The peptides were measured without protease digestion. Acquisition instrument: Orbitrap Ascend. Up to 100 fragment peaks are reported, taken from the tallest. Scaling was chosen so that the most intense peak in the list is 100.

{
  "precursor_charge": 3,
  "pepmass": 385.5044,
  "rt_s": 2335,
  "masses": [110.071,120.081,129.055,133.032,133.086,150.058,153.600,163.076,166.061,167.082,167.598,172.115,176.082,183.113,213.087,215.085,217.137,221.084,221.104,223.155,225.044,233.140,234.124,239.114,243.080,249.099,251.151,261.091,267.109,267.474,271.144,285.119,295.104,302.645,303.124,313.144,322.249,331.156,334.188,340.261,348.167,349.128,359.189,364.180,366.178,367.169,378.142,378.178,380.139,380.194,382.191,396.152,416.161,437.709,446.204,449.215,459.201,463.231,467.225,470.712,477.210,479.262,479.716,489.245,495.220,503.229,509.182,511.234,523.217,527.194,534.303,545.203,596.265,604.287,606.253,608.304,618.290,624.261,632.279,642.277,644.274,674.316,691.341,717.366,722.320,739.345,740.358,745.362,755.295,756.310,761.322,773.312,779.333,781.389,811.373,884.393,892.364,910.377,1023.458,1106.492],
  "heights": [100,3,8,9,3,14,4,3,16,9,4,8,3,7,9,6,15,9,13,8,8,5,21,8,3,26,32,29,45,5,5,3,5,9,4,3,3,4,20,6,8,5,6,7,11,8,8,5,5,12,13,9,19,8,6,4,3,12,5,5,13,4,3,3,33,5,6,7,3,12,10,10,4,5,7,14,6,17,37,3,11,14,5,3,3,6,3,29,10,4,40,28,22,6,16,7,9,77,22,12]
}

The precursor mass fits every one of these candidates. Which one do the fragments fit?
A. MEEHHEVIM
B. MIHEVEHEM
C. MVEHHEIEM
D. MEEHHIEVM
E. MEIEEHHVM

B, which is MIHEVEHEM. Matches among the b and y ions: 6 for A, 11 for B, 3 for C, 5 for D and 4 for E.

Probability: 99%
Identified fragments: 110.071 immonium H, 150.058 y1, 217.137 a2, 261.091 y2-H2O, 348.167 internal HEV-H2O, 364.180 b3-H2O, 366.178 internal HEV, 378.142 internal EHE-H2O, 380.194 internal IHE, 382.191 b3, 396.152 internal EHE, 416.161 y3, 479.262 internal IHEV, 495.220 internal HEVE, 503.229 b8++, 511.234 b4, 527.194 y4-H2O, 545.203 y4, 644.274 y5, 739.345 b6, 773.312 y6, 892.364 y7-H2O, 910.377 y7, 1023.458 y8